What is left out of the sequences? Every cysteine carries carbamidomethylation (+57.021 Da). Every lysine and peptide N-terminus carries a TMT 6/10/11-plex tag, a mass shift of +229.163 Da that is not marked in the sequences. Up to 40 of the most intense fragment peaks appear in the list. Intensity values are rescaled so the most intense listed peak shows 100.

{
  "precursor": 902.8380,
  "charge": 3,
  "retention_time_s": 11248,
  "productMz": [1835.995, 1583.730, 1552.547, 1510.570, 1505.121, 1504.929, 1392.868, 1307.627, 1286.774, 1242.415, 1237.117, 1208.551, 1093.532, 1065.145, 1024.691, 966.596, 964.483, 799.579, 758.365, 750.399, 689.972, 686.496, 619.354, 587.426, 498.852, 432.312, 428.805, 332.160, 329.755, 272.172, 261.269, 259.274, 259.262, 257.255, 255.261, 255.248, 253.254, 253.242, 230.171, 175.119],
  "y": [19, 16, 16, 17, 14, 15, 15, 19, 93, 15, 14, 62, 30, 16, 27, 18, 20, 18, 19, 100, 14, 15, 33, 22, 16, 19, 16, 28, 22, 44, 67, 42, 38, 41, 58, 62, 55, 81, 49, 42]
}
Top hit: KVLGPAFDLVDEVDMPFSIR
ID confidence: 0.99
PTMs: only the fixed ones
Formula: C119[13C]8H202N26[15N]2O34S
Precursor error: +2.0 ppm
Backbone bonds with an ion: 13 of 19
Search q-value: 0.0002
Neutral mass: 2705.492 Da
Fragment annotation: y1 175.119; y5 619.354; y6 750.399; y8 964.483; y9 1093.532; y10 1208.551; y11 1307.627; b1 587.426; b2 686.496; b3 799.579; b4 2+ 428.805; b6 1024.691; b8 1286.774; internal-PFS 332.160; whole tag 230.171

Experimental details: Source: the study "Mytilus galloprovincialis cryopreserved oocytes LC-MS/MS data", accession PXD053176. Sample organism: Mytilus galloprovincialis. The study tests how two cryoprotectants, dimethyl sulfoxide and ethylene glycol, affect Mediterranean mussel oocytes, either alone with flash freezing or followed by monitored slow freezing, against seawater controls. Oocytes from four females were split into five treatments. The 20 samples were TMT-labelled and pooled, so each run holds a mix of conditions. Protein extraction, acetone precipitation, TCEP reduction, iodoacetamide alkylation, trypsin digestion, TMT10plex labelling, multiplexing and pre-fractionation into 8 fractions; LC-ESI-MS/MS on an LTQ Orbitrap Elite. Recorded for this sample: material: oocytes; multiplexed conditions: seawater control, DMSO 1.5 M, ethylene glycol 1.5 M, each cryoprotectant with flash freezing or monitored slow freezing; fraction: 6. The digesting enzyme was trypsin. Mass spectrometer used: LTQ Orbitrap Elite.